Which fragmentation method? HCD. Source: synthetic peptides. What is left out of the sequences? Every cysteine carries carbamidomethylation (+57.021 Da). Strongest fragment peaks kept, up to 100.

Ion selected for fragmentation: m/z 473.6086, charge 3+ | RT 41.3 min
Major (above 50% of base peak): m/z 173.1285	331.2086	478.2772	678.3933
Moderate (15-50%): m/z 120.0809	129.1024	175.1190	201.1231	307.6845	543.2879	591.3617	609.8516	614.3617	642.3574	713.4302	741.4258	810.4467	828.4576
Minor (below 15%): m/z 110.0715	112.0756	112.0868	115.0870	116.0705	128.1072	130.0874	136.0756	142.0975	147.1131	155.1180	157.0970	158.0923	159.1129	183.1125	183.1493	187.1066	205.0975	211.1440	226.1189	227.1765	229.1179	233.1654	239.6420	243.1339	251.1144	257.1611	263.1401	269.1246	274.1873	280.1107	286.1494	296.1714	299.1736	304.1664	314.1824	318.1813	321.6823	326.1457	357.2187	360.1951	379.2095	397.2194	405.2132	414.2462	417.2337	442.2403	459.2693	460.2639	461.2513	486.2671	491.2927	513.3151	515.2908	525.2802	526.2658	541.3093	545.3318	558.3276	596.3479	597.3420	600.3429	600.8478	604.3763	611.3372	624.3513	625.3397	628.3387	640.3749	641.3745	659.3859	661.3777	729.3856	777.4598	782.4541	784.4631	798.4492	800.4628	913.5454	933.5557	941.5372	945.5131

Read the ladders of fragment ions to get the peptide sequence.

For precursor m/z 473.6086 and charge 3+: neutral mass 1417.804 Da.

From the C-terminus, the y series, with water plus one proton (19.018) as its origin:
y1 175.1190: +156.1012 = R
y2 274.1873: +99.0683 = V
y3 331.2086: +57.0213 = G
y4 478.2772: +147.0686 = F
y5 591.3617: +113.0845 = L/I
y6 678.3933: +87.0316 = S
y7 777.4598: +99.0665 = V
y? 933.5557: +156.0959 = a mass that would fit R, or G + V
Last y -> MH+ (whole peptide): 485.26 = an unresolved gap

From a start of one proton (1.007), the b ions read from the N-terminal end:
b2 201.1231: +200.1158 = a mass that would fit L/I + S, or T + V
b4 486.2671: +285.1440 = a mass that would fit E + R, or V + W
b5 543.2879: +57.0208 = G
b6 642.3574: +99.0695 = V
b7 741.4258: +99.0684 = V
b8 828.4576: +87.0318 = S
b9 941.5372: +113.0796 = L/I

Result: <200.1158><285.1440>GVVSLFGVR, incomplete where a mass is shown. Each L may be isoleucine.

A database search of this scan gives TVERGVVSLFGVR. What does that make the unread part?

200.1158 = TV (calculated 200.116)
285.1440 = ER (calculated 285.144)
Peptide mass: 1417.804 Da (calculated).

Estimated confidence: firm, 99%
Assignments: 112.0868 = imm. R-NH3, 120.0809 = imm. F, 129.1024 = internal-GV-CO, 157.0970 = internal-GV, 158.0923 = y1-NH3, 159.1129 = internal-VS-CO, 173.1285 = a2, 175.1190 = y1, 183.1125 = b2-H2O, 187.1066 = internal-VS, 201.1231 = b2, 205.0975 = internal-FG, 229.1179 = internal-VE, 239.6420 = y4^2, 257.1611 = y2-NH3, 263.1401 = b5-H2O^2, 274.1873 = y2, 286.1494 = internal-ER, 304.1664 = internal-FGV, 314.1824 = y3-NH3, 318.1813 = internal-LFG, 321.6823 = b6^2, 331.2086 = y3, 405.2132 = internal-SLFG, 442.2403 = internal-VERG, 460.2639 = y4-H2O, 461.2513 = y4-NH3, 478.2772 = y4, 486.2671 = b4, 515.2908 = a5, 525.2802 = b5-H2O, 526.2658 = b5-NH3, 543.2879 = b5, 545.3318 = y10^2, 591.3617 = y5, 600.8478 = y11-H2O^2, 609.8516 = y11^2, 614.3617 = a6, 624.3513 = b6-H2O, 642.3574 = b6, 659.3859 = y12^2, 678.3933 = y6, 713.4302 = a7, 741.4258 = b7, 777.4598 = y7, 800.4628 = a8, 810.4467 = b8-H2O, 828.4576 = b8, 913.5454 = a9, 933.5557 = y9, 941.5372 = b9